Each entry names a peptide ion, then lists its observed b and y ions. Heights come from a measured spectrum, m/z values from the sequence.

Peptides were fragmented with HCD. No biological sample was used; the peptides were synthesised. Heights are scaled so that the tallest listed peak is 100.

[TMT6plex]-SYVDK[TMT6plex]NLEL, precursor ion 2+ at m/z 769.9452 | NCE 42
132.102 1 y1
317.202 62 b1
480.266 62 b2
526.313 14 b5 2+
579.334 32 b3
583.335 53 b6 2+
639.877 15 b7 2+
694.361 100 b4
704.398 12 b8 2+
845.529 30 y5
960.556 13 y6
1059.625 5 y7
1222.688 7 y8

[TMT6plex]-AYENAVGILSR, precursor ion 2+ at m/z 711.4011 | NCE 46
175.119 80 y1
262.151 17 y2
301.207 74 b1
375.235 9 y3
464.271 39 b2
488.319 5 y4
545.341 13 y5
593.313 55 b3
644.409 7 y6
707.356 100 b4
715.446 8 y7
778.393 69 b5
829.489 12 y8
877.462 15 b6
934.483 26 b7
958.532 4 y9
1047.567 1 b8
1121.595 4 y10

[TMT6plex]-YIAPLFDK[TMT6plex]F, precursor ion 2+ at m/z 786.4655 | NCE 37
393.234 100 b1
498.292 2 y6 2+
506.318 84 b2
523.344 88 y2
577.355 83 b3
638.371 17 y3
674.407 5 b4
703.926 8 b8 2+
785.440 22 y4
787.492 13 b5
898.524 7 y5
934.560 5 b6
995.576 70 y6
1049.587 20 b7
1066.613 36 y7
1179.698 16 y8

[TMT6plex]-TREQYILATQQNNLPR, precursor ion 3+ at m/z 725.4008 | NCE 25
175.119 10 y1
244.163 3 b2 2+
272.172 52 y2
308.684 13 b3 2+
385.256 10 y3
435.233 6 y7 2+
499.299 10 y4
510.787 45 b6 2+
521.275 13 y9 2+
567.329 84 b7 2+
602.848 100 b8 2+
613.342 26 y5
653.372 48 b9 2+
717.401 52 b10 2+
741.400 45 y6
781.430 32 b11 2+
838.452 13 b12 2+
869.459 35 y7
895.473 35 b13 2+
952.015 84 b14 2+
970.506 61 y8
1020.568 13 b6
1041.544 55 y9
1133.652 10 b7
1154.628 35 y10
1204.689 13 b8

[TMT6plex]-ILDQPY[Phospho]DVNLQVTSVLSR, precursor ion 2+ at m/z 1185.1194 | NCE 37
175.119 12 y1
262.151 5 y2
343.254 42 b1
375.235 7 y3
456.338 20 b2
474.303 4 y4
561.336 9 y5
571.365 100 b3
662.383 9 y6
699.424 35 b4
761.452 6 y7
796.477 1 b5
835.911 1 y14 2+
889.510 6 y8
1002.594 5 y9
1039.506 1 b6
1116.637 7 y10
1154.533 9 b7
1215.706 21 y11
1253.602 3 b8
1330.733 2 y12
1367.645 4 b9
1480.729 3 b10
1573.762 2 y13
1608.787 2 b11
1670.815 10 y14

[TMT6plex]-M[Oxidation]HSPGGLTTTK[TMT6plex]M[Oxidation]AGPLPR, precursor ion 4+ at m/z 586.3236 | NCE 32
175.119 14 y1
257.636 58 b2 2+
272.172 8 y2
301.152 85 b3 2+
349.678 5 b4 2+
377.206 15 b1
378.189 9 b5 2+
406.700 32 b6 2+
463.242 17 b7 2+
473.273 3 y11 3+
482.309 12 y4
513.766 5 b8 2+
514.265 53 b2
529.297 3 b11 3+
539.330 27 y5
557.834 14 y8 2+
564.289 11 b9 2+
578.309 6 b12 3+
581.333 85 y15 3+
601.297 76 b3
608.358 24 y9 2+
610.367 21 y6
620.995 2 b14 3+
658.882 47 y10 2+
709.405 82 y11 2+
723.392 6 b17 3+
757.403 12 y7
765.947 12 y12 2+
794.458 32 y13 2+
812.392 8 b6
822.969 68 y14 2+
871.495 100 y15 2+
915.011 5 y16 2+
925.476 6 b7

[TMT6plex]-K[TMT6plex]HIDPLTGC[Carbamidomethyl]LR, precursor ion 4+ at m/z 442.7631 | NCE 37
175.119 9 y1
242.167 4 b2 3+
288.203 3 y2
294.218 9 b1 2+
318.204 40 b4 3+
362.747 57 b2 2+
419.289 8 b3 2+
448.234 4 y3
476.803 100 b4 2+
505.255 21 y4
525.329 10 b5 2+
581.871 2 b6 2+
587.428 4 b1
606.303 46 y5
719.387 5 y6
724.487 2 b2
816.440 6 y7

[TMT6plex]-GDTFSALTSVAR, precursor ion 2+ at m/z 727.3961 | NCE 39
175.119 78 y1
246.156 11 y2
287.192 13 b1
345.224 12 y3
402.219 83 b2
432.257 11 y4
503.266 25 b3
533.304 13 y5
646.388 13 y6
650.335 25 b4
717.425 13 y7
737.367 36 b5
804.457 24 y8
808.404 100 b6
921.488 43 b7
951.526 17 y9
1022.536 17 b8
1052.573 66 y10
1109.568 16 b9
1167.600 9 y11
1208.636 6 b10
1279.673 21 b11

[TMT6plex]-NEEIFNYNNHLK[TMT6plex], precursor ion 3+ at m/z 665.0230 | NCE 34
313.713 37 y3 2+
344.213 6 b1
370.734 12 y4 2+
376.276 94 y1
427.756 10 y5 2+
473.256 13 b2
489.360 100 y2
509.288 13 y6 2+
566.309 4 y7 2+
602.298 46 b3
626.419 38 y3
639.843 6 y8 2+
696.385 2 y9 2+
715.382 65 b4
740.462 19 y4
752.855 12 b10 2+
809.397 4 b11 2+
854.505 13 y5
862.451 35 b5
976.494 46 b6
1017.568 4 y6
1131.611 4 y7
1139.557 12 b7
1253.600 10 b8
1278.679 2 y8
1367.643 13 b9

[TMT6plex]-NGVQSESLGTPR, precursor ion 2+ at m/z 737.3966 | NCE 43
175.119 57 y1
272.172 87 y2
344.213 85 b1
401.235 100 b2
430.241 15 y4
500.303 93 b3
543.325 13 y5
628.362 69 b4
630.357 46 y6
715.394 33 b5
759.400 7 y7
844.436 34 b6
846.432 18 y8
931.468 38 b7
974.490 11 y9
1044.552 5 b8
1073.559 5 y10
1101.574 11 b9
1130.580 11 y11

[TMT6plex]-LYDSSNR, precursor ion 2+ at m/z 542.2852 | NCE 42
175.119 100 y1
343.254 30 b1
376.194 4 y3
463.226 94 y4
506.318 15 b2
578.253 6 y5
621.345 61 b3
708.377 16 b4
741.316 14 y6
795.409 9 b5

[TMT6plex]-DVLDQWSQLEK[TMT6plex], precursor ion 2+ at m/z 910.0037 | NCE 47
345.197 100 b1
376.276 19 y1
444.266 33 b2
505.318 9 y2
557.350 14 b3
618.402 5 y3
672.377 42 b4
746.461 2 y4
800.435 11 b5
833.493 3 y5
986.514 1 b6